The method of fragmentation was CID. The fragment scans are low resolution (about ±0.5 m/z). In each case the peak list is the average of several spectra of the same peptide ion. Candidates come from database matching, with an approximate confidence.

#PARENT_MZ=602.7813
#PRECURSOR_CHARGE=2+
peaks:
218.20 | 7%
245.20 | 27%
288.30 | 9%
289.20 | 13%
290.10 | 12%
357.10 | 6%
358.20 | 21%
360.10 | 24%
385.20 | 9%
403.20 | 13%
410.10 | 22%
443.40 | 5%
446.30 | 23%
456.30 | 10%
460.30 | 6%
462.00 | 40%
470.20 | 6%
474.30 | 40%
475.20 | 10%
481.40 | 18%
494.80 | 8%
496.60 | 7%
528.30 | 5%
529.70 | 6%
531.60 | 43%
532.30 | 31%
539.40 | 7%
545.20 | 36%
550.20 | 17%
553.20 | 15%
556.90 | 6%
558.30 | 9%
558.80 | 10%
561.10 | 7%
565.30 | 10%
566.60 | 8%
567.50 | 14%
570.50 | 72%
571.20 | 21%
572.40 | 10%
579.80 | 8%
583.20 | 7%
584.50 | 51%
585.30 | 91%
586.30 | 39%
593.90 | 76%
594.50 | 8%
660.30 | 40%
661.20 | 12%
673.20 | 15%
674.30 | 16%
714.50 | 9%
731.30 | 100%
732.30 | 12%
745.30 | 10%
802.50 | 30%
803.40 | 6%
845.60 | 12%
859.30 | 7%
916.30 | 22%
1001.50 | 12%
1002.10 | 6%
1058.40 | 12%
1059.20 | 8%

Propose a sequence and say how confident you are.
ADESAAQATANR, 0.99

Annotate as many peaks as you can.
{"y2": 289.20, "y7-H2O 2+": 357.10, "y3": 360.10, "b4-H2O": 385.20, "b4": 403.20, "a5": 446.30, "b5-H2O": 456.30, "b5": 474.30, "b5 iso1": 475.20, "y5": 532.30, "b6": 545.20, "y11 2+": 567.50, "precursor-H2O 2+": 593.90, "y6": 660.30, "y6 iso1": 661.20, "b7": 673.20, "y7": 731.30, "y7 iso1": 732.30, "y8": 802.50, "y8 iso1": 803.40, "b10": 916.30, "y10-NH3": 1001.50}

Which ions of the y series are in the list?
y2, y3, y5, y6, y7, y8 and y11.